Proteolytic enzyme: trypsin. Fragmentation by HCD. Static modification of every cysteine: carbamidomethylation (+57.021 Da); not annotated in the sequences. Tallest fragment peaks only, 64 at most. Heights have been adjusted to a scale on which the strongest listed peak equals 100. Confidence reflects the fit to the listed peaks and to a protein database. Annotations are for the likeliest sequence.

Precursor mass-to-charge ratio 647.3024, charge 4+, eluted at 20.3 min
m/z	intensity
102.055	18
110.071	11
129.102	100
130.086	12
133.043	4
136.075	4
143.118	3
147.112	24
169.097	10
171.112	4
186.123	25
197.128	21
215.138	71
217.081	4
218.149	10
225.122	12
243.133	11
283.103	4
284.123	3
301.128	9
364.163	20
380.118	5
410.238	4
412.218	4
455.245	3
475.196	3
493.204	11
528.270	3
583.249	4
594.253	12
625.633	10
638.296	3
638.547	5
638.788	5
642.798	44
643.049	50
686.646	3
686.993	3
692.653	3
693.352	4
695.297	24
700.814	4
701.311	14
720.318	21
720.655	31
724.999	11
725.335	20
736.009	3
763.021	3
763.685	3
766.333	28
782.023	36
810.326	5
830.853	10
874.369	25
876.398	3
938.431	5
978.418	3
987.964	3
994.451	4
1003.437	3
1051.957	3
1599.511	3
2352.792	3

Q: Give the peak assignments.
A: y1 (147.112); y3 (364.163); y4 (493.204); y5 (594.253); y6 (695.297); y7 (810.326); y9 (978.418); y12(2+) (700.814); y13(2+) (766.333); y14(2+) (830.853); y15(2+) (874.369); y15(3+) (583.249); y18(3+) (701.311); y19(3+) (720.318); y20(3+) (763.021); y21(3+) (782.023); b2 (243.133); b10(2+) (528.270); y1-H2O (129.102); y1-NH3 (130.086); y4-H2O (475.196); b2-H2O (225.122); b4-H2O (410.238); b7-H2O (693.352); b18-H2O(2+) (987.964); a1 (102.055); a2 (215.138); precursor-H2O(4+) (642.798); precursor-NH3(4+) (643.049); internal-LG-CO (143.118); internal-PA (169.097); internal-LG (171.112); internal-GK (186.123); internal-SE (217.081); internal-GPE (284.123); internal-KGPE (412.218); Imm-H (110.071); Imm-C(cam) (133.043); y19(3+) 13C (720.655)

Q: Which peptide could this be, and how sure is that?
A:
  ELGKGPEKSEMHREPADTTEGCK | very strong, 99%